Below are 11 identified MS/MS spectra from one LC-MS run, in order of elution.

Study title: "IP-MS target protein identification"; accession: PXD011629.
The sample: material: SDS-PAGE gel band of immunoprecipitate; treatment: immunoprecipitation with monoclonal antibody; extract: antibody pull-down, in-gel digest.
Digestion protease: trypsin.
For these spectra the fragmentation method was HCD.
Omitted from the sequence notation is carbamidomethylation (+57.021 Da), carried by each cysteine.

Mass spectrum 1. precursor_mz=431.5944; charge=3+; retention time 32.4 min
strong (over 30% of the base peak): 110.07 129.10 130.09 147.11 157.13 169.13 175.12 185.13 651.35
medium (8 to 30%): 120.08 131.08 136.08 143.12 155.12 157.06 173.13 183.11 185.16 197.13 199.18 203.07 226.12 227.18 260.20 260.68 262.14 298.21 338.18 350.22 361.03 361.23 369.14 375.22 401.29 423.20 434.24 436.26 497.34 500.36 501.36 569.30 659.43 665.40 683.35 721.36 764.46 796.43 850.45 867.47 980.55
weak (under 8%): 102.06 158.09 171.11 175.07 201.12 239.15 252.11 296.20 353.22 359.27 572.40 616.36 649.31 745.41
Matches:
1) KALLALNHGLDK (prob. 99%)
Modified residues: none | Formula: C58H101N17O16 | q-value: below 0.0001 | Protein: Stromal interaction molecule 1 (STIM1, Q13586)
Explained peaks:
- 110.07: imm H
- 129.10: y1-18
- 130.09: y1-17
- 147.11: y1
- 183.11: b2-17
- 262.14: y2
- 296.20: b3-17
- 298.21: internal ALL
- 375.22: y3
- 423.20: internal HGLD
- 434.24: y8^2
- 497.34: b5
- 569.30: y5
- 683.35: y6
- 796.43: y7
- 850.45: y8-17
- 867.47: y8
- 980.55: y9

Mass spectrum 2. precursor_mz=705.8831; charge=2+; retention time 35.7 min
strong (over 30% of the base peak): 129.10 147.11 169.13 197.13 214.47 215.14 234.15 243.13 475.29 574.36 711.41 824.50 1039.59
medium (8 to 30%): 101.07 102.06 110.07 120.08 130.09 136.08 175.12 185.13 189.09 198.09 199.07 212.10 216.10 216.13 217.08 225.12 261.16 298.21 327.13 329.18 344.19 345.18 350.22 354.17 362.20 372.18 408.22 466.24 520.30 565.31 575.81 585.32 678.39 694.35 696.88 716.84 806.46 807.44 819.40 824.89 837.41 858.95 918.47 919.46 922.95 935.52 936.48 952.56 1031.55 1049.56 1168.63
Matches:
1) ELESQLHVLQSK (prob. 99%)
Modified residues: none | Formula: C61H103N17O21 | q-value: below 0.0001 | Protein: TRAF3-interacting JNK-activating modulator (TRAF3IP3, Q9Y228)
Explained peaks:
- 101.07: imm Q
- 102.06: a1
- 110.07: imm H
- 129.10: y1-18
- 130.09: y1-17
- 147.11: y1
- 189.09: internal ES-28
- 198.09: internal SQ-18
- 199.07: internal ES-18
- 215.14: a2
- 216.10: internal SQ
- 216.13: y2-18
- 217.08: internal ES
- 225.12: b2-18
- 234.15: y2
- 243.13: b2
- 329.18: internal SQL
- 344.19: y3-18
- 345.18: y3-17
- 350.22: internal LHV
- 354.17: b3-18
- 362.20: y3
- 372.18: b3
- 466.24: internal SQLH
- 475.29: y4
- 520.30: y9^2
- 574.36: y5
- 575.81: y10-18^2
- 696.88: precursor-18^2
- 711.41: y6
- 819.40: b7-18
- 824.50: y7
- 837.41: b7
- 918.47: b8-18
- 919.46: b8-17
- 936.48: b8
- 952.56: y8
- 1031.55: b9-18
- 1039.59: y9
- 1049.56: b9
- 1168.63: y10

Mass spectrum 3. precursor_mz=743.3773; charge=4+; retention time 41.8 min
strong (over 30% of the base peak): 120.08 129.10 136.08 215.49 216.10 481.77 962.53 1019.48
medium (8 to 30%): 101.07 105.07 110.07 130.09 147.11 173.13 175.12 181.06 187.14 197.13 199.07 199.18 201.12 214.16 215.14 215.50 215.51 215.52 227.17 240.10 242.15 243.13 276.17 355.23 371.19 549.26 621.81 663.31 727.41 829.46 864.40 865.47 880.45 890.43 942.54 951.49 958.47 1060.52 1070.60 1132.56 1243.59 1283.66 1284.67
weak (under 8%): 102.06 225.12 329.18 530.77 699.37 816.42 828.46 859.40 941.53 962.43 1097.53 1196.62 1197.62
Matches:
1) SQIEQLKQQNYQQASSFPPHEELLK (prob. 90%)
Modified residues: none | Formula: C131H204N36O43 | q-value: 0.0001 | Protein: Kinectin (KTN1, Q86UP2)
Explained peaks:
- 101.07: imm Q
- 102.06: imm E
- 110.07: imm H
- 120.08: imm F
- 129.10: y1-18
- 130.09: y1-17
- 136.08: imm Y
- 147.11: y1
- 187.14: y3^2
- 199.07: b2-17
- 216.10: b2
- 329.18: b3
- 371.19: internal QIE
- 481.77: y8^2
- 699.37: b6
- 865.47: y7
- 962.53: y8
- 1196.62: y10
- 1197.62: b10
- 1283.66: y11
- 1284.67: y11 iso1

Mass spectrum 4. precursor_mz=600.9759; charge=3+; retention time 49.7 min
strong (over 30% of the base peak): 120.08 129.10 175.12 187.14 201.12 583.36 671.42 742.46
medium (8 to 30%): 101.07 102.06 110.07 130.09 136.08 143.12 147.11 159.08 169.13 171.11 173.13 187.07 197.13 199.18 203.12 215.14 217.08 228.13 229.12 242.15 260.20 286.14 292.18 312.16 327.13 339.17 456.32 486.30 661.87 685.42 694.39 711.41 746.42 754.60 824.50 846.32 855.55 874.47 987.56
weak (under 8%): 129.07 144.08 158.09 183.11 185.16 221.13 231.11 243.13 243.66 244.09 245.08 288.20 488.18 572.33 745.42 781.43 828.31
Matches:
1) QFNDEETLLQPPLTR (prob. 90%)
Modified residues: none | Formula: C79H125N21O27 | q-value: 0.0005 | Protein: Syntaxin-17 (STX17, P56962)
Explained peaks:
- 101.07: a1
- 102.06: imm E
- 120.08: imm F
- 158.09: y1-17
- 175.12: y1
- 243.66: y4^2
- 292.18: y5^2
- 486.30: y4
- 488.18: b4-17
- 583.36: y5
- 694.39: y6-17
- 711.41: y6
- 824.50: y7
- 846.32: b7-18

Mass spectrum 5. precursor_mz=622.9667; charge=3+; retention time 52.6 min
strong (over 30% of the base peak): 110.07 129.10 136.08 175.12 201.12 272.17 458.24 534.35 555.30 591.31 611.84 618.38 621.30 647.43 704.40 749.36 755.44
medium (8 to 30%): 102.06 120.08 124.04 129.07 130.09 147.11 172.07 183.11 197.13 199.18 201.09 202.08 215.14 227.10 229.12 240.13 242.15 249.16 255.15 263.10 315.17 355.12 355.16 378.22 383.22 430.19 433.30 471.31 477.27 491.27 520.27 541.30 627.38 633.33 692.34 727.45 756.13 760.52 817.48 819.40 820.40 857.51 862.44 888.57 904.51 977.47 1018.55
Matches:
1) GNEAELYIDIGAYGEPR (prob. 99%)
Modified residues: none | Formula: C82H123N21O29 | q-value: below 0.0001 | Protein: Delta(24)-sterol reductase (DHCR24, Q15392)
Explained peaks:
- 102.06: imm E
- 136.08: imm Y
- 172.07: b2
- 175.12: y1
- 242.15: internal IGA
- 255.15: y2-17
- 272.17: y2
- 355.12: b4-17
- 458.24: y4
- 621.30: y5
- 692.34: y6
- 749.36: y7
- 862.44: y8
- 977.47: y9

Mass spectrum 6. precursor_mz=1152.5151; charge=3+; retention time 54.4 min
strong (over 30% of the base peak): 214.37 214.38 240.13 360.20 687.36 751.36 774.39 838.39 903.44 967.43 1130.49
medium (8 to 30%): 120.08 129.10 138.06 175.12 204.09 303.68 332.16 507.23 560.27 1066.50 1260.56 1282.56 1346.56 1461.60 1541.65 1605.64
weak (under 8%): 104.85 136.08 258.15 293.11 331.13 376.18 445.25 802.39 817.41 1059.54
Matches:
1) EKPSFIDLETFNAGSDVGSDSEYESPFM[Oxidation]GGAR (prob. 90%)
Modified residues: oxidation on M28 | Formula: C149H219N37O56S | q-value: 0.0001 | Protein: Zinc transporter ZIP3 (SLC39A3, Q9BRY0)
Explained peaks:
- 120.08: imm F
- 136.08: imm Y
- 175.12: y1
- 240.13: b2-18
- 258.15: b2
- 293.11: internal EY
- 331.13: internal AGSD
- 332.16: internal PSF
- 360.20: y4
- 376.18: y7^2
- 445.25: internal PSFI
- 507.23: y5
- 560.27: internal PSFID
- 687.36: y7-64
- 751.36: y7
- 774.39: y8-64
- 817.41: b7
- 838.39: y8
- 967.43: y9
- 1059.54: b9
- 1066.50: y10-64
- 1130.49: y10
- 1282.56: y12-64
- 1346.56: y12
- 1461.60: y13
- 1541.65: y15-64
- 1605.64: y15

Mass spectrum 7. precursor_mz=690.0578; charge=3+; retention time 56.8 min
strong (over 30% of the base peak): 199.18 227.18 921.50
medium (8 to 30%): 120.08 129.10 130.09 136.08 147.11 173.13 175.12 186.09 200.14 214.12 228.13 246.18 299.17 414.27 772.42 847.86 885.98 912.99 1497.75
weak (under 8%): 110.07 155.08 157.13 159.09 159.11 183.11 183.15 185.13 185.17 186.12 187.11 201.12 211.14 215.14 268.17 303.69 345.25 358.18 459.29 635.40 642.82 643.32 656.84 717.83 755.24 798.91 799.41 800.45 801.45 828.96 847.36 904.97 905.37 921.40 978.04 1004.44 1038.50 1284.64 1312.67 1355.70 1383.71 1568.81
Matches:
1) LIANLNMLLRDENVNVVK (prob. 99%)
Modified residues: none | Formula: C90H158N26O27S | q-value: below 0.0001 | Protein: Symplekin (SYMPK, Q92797)
Explained peaks:
- 129.10: y1-18
- 130.09: y1-17
- 147.11: y1
- 157.13: internal IA-28
- 173.13: y3^2
- 185.13: internal IA
- 186.09: internal AN
- 186.12: internal NV-28
- 199.18: a2
- 200.14: internal NL-28
- 214.12: internal NV
- 227.18: b2
- 228.13: internal NL
- 246.18: y2
- 299.17: internal IAN
- 345.25: y3
- 459.29: y4
- 772.42: y13^2
- 801.45: y7
- 828.96: y14^2
- 885.98: y15^2
- 912.99: y16-17^2
- 921.50: y16^2
- 978.04: y17^2

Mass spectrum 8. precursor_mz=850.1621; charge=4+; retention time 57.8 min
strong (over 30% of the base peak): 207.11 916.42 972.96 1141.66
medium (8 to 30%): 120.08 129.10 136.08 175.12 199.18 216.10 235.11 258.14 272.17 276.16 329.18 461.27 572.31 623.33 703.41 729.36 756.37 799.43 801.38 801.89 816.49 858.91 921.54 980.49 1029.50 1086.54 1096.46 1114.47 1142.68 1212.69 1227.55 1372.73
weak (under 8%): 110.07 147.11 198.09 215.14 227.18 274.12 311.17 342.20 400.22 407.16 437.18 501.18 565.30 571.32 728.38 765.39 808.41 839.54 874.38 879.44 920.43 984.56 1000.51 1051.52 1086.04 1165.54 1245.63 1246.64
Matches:
1) SFSESGINYEIIIIDDGSPDGTRDVAEQLEK (prob. 90%)
Modified residues: none | Formula: C146H229N37O56 | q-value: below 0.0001 | Protein: Dolichol-phosphate mannosyltransferase subunit 1 (DPM1, O60762)
Explained peaks:
- 120.08: imm F
- 129.10: y1-18
- 136.08: imm Y
- 147.11: y1
- 199.18: internal II-28
- 207.11: a2
- 227.18: internal II
- 235.11: b2
- 258.14: y2-18
- 276.16: y2
- 342.20: internal IID
- 407.16: internal NYE
- 623.33: y11^2
- 729.36: y13^2
- 801.38: y15^2
- 858.91: y16^2
- 916.42: y17^2
- 972.96: y18^2
- 1029.50: y19^2
- 1086.04: y20^2
- 1086.54: y20^2 iso1
- 1096.46: b10-18
- 1114.47: b10
- 1227.55: b11
- 1245.63: y11
- 1246.64: y11 iso1
Likely co-fragmented peptide: NTLCAPEVISLINTR (2+), giving y1 175.12, b2 216.10, b3 329.18, y6 703.41, y7 816.49, y10 1141.66, y11 1212.69

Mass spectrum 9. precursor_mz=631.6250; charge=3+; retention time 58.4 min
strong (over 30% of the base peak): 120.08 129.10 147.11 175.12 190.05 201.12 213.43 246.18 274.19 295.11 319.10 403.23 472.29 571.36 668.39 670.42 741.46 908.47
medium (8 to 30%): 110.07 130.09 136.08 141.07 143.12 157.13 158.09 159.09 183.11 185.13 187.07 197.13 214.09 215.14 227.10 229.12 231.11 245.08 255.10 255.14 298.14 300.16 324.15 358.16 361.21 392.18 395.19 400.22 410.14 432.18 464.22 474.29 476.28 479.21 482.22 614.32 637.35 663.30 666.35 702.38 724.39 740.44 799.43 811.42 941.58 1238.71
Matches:
1) ADIFM[Oxidation]FDEPSSYLDVK (prob. 99%)
Modified residues: oxidation on M5 | Formula: C86H125N17O29S | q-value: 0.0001
Explained peaks:
- 120.08: imm F
- 129.10: y1-18
- 130.09: y1-17
- 136.08: imm Y
- 147.11: y1
- 187.07: b2
- 246.18: y2
- 300.16: b3
- 361.21: y3
- 392.18: internal YLD
- 410.14: internal M[Oxidation]FD
- 474.29: y4
- 479.21: internal SYLD
- 637.35: y5
- 663.30: internal PSSYLD
- 724.39: y6
- 811.42: y7
- 908.47: y8

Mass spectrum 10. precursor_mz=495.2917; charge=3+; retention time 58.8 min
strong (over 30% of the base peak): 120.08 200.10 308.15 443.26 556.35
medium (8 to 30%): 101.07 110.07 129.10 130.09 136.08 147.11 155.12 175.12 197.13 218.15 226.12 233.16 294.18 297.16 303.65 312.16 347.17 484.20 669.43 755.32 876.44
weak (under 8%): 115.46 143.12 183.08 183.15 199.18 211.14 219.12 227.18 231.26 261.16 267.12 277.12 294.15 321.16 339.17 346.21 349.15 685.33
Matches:
1) AQFLQNLLLPQAK (prob. 99%)
Modified residues: none | Formula: C69H114N18O18 | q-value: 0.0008 | Protein: HAUS augmin-like complex subunit 5 (HAUS5, O94927)
Explained peaks:
- 101.07: imm Q
- 120.08: imm F
- 129.10: y1-18
- 130.09: y1-17
- 147.11: y1
- 183.08: b2-17
- 183.15: internal LP-28
- 199.18: internal LL-28
- 200.10: b2
- 211.14: internal LP
- 218.15: y2
- 226.12: internal PQ
- 227.18: internal LL
- 233.16: internal FL-28
- 261.16: internal FL
- 297.16: internal PQA
- 346.21: y3
- 347.17: b3
- 443.26: y4
- 556.35: y5
- 669.43: y6
- 685.33: b6-17

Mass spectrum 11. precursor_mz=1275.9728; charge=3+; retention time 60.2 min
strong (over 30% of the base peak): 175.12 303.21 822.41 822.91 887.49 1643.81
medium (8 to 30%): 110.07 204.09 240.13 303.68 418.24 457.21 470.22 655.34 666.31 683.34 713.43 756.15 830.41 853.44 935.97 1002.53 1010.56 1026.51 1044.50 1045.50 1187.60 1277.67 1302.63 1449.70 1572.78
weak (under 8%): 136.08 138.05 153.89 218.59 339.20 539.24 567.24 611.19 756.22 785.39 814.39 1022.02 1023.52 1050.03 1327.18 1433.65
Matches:
1) [Gln->pyro-Glu]-QKTENVFVDEPLIHATTYIPLMDNADSSPVVDKR (prob. 90%)
Modified residues: cyclisation to pyroglutamate on the N-terminus | Formula: C169H265N43O56S | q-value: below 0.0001 | Protein: Kinectin (KTN1, Q86UP2)
Explained peaks:
- 110.07: imm H
- 136.08: imm Y
- 175.12: y1
- 240.13: b2
- 303.21: y2
- 418.24: y3
- 457.21: internal PLMD
- 470.22: b4
- 567.24: b5-17
- 655.34: a6
- 666.31: b6-17
- 683.34: b6
- 713.43: y6
- 822.41: y15^2
- 822.91: y15^2 iso1
- 830.41: b7
- 887.49: y8
- 1002.53: y9
- 1044.50: b9
- 1045.50: b9 iso1
- 1187.60: y11
- 1302.63: y12
- 1327.18: y24^2
- 1643.81: y15